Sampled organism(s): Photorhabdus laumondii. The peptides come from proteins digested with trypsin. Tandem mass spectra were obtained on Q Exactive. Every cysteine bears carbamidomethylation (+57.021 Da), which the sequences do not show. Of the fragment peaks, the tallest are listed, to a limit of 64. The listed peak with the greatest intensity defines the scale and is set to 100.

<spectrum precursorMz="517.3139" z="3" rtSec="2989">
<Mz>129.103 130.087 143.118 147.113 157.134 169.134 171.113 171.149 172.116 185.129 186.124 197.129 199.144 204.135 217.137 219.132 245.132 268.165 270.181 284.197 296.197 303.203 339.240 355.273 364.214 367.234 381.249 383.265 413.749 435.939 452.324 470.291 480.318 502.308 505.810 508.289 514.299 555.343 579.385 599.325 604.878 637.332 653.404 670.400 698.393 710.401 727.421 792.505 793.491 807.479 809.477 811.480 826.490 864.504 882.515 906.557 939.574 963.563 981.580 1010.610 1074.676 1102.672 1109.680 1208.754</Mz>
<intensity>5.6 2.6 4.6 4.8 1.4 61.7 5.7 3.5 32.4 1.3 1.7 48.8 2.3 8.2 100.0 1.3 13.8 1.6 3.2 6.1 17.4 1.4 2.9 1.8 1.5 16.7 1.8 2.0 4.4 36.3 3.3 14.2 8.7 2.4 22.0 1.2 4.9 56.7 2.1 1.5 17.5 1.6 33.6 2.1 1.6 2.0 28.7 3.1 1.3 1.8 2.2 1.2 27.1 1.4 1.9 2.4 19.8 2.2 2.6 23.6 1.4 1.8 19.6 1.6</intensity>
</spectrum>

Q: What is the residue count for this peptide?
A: 15 amino acid residues.

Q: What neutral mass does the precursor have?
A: Subtract 1.00728 from the m/z and multiply the result by 3: 1548.920 Da.

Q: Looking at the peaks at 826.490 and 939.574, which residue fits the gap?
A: The residue matching the gap of 113.084 is leucine or isoleucine (L/I), residue mass 113.084.

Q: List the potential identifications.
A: MIPVVALVGRPNVGK
Confidence in the match: firm, 99%

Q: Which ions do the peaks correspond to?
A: y1-H2O+ at 129.103, y1-NH3+ at 130.087, internal-VA-CO at 143.118, y1+ at 147.113, internal-AL-CO at 157.134, internal-PV-CO at 169.134, internal-VA at 171.113, internal-VV-CO at 171.149, internal-AL at 185.129, y2-H2O+ at 186.124, internal-PV at 197.129, internal-VV at 199.144, y2+ at 204.135, a2+ at 217.137, b2+ at 245.132, internal-VVA at 270.181, internal-VAL at 284.197, internal-PVV at 296.197, y3+ at 303.203, y7++ at 364.214, internal-PVVA at 367.234, internal-VVAL at 383.265, y8++ at 413.749, y13+++ at 435.939, y9++ at 470.291, internal-PVVAL at 480.318, y10++ at 505.810, y5+ at 514.299, y11++ at 555.343, internal-PVVALV at 579.385, y12++ at 604.878, y13++ at 653.404, y6+ at 670.400, y7-NH3+ at 710.401, y7+ at 727.421, y8+ at 826.490, y9+ at 939.574, y10+ at 1010.610, y11+ at 1109.680, y12+ at 1208.754